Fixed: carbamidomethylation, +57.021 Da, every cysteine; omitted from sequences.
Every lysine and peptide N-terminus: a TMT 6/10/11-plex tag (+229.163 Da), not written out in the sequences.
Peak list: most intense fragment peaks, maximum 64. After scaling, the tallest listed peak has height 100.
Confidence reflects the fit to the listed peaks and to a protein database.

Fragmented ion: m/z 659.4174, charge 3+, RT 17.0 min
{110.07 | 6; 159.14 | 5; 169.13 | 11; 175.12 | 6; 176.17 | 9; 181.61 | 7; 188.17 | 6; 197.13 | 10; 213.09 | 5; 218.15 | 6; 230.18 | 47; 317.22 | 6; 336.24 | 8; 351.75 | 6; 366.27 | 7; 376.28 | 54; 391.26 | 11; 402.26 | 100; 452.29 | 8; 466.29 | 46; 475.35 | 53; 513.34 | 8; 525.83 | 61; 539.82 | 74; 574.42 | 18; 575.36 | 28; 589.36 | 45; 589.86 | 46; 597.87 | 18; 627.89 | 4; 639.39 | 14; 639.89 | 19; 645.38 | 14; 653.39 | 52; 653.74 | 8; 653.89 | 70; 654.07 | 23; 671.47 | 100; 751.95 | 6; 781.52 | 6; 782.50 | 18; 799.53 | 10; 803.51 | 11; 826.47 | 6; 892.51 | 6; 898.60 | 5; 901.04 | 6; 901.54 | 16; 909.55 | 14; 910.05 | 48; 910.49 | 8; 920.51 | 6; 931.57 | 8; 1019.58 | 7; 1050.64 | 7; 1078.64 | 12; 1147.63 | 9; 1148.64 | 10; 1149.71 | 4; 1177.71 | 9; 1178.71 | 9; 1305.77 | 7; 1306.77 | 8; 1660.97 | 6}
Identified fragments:
376.28 y(1) +K
475.35 y(2) +V
574.42 y(3) +V
671.47 y(4) +P
336.24 y(4)^2
799.53 y(5) +Q
898.60 y(6) +V
803.51 b(3) +TKD
402.26 b(3)^2
931.57 b(4) +Q
466.29 b(4)^2
1078.64 b(5) +F
539.82 b(5)^2
1177.71 b(6) +V
589.36 b(6)^2
1305.77 b(7) +Q
653.39 b(7)^2
782.50 y(5)-NH3
1050.64 a(5)
1149.71 a(6)
653.74 precursor-NH3^3
589.86 b(6)^2 isotope
653.89 b(7)^2 isotope
1178.71 b(6) isotope
1306.77 b(7) isotope
Match: TKDQFVQPVVK 0.99
Mods: only the fixed ones; Calculated monoisotopic mass: 1975.2075 Da; Error: +11.6 ppm; Backbone bonds with an ion: 8 of 10; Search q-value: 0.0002; Organism: Escherichia coli; Order not fixed by the main ion series: T1-D3

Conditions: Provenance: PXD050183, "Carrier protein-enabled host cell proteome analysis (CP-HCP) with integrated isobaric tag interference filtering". Sample source (organism): Escherichia coli. Proteins were subjected to digestion with trypsin. Acquisition details: instrument Orbitrap Fusion, fragmentation HCD.